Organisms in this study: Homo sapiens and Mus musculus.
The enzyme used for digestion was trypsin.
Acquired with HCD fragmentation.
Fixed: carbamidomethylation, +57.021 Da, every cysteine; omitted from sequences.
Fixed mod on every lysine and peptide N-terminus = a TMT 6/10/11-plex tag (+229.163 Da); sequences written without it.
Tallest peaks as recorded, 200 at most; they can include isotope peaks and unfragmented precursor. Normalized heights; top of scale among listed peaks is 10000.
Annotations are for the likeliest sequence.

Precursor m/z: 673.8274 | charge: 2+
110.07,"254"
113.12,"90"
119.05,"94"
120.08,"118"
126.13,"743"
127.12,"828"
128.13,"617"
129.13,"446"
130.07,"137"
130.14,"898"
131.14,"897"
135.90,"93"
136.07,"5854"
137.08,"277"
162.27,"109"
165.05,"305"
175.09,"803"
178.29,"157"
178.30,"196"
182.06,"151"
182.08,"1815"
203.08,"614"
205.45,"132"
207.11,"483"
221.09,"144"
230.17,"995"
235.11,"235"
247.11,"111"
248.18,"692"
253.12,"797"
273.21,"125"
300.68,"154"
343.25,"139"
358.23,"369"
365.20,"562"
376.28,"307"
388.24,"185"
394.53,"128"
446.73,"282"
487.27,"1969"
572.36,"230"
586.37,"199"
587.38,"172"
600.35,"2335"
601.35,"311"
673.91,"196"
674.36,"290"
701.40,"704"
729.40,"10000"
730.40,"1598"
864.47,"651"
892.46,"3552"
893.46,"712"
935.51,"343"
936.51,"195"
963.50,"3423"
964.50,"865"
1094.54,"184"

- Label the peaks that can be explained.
  reporter 126.13 | reporter 127.12 | reporter 128.13 | reporter 129.13 | reporter 130.14 | reporter 131.14 | immonium Y 136.07 | immonium Y isotope 137.08 | int(AM-28) 175.09 | y1 182.08 | int(AM) 203.08 | tag ion 230.17 | y2-18 235.11 | y2 253.12 | b2 358.23 | b3 487.27 | a4 572.36 | b4 600.35 | b4 isotope 601.35 | a5 701.40 | b5 729.40 | b5 isotope 730.40 | a6 864.47 | b6 892.46 | b6 isotope 893.46 | a7 935.51 | a7 isotope 936.51 | b7 963.50 | b7 isotope 964.50 | b8 1094.54

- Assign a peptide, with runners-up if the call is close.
  1. GAEIEYAMAY - 99%

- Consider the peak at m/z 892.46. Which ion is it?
  m/z 892.46: b6, the first 6 residues (GAEIEY), charge 1+.

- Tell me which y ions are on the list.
  y1 and y2.

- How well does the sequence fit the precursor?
  The theoretical value, m/z 673.8286, yields a relative error of -1.8 ppm.